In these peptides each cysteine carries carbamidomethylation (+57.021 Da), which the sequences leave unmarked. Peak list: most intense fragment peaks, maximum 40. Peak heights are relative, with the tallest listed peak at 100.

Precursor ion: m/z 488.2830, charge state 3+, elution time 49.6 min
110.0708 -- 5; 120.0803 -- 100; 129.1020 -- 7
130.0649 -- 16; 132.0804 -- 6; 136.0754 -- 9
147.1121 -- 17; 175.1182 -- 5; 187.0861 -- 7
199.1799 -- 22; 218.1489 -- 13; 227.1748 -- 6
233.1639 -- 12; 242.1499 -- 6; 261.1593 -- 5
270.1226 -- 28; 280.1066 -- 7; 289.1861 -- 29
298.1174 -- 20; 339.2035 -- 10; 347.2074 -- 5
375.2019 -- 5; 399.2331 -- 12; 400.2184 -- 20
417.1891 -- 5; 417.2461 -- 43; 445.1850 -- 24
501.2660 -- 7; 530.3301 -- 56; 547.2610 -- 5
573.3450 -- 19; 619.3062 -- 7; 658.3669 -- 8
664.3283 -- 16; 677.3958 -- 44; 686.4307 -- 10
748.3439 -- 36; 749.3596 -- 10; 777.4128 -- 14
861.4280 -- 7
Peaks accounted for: immonium Y at 136.0754; y1 at 175.1182; b5 at 501.2660; y4 at 573.3450; b6 at 664.3283; y5 at 686.4307; b7 at 777.4128
ID: KSDGIYIINLK(carb)R, probability 40%
Observed mass: 1461.827 Da

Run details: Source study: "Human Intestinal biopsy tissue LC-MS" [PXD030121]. The sample was taken from Homo sapiens. Recorded for this sample: material: colon biopsy tissue; clinical group: severe ulcerative colitis; treatment: none (no infliximab history). The sample was digested using trypsin. Fragmentation by HCD; spectra measured on Orbitrap Exploris 480.